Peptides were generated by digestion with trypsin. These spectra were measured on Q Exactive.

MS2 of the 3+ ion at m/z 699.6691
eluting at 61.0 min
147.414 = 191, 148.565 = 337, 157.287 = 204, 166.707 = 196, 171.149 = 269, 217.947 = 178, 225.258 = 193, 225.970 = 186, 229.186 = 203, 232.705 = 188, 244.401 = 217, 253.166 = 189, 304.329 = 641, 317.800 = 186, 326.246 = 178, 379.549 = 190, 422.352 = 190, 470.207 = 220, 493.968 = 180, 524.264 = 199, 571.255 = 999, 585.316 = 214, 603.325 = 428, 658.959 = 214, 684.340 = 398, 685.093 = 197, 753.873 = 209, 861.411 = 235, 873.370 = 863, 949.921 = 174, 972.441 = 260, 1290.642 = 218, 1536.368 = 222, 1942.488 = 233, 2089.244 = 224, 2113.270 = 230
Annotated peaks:
470.21  y3
571.26  y4
684.34  y5
873.37  b7
972.44  b8
Top hit: SQERENEVQAELLTC(+57.02)YK
Probability correct: 90%
Lower-ranked matches: none close
Formula: C87H141N25O33S | Calculated mass: 2095.9844 Da | Precursor error: +0.5 ppm | Explained intensity: 28% | Neutral mass: 2095.985 Da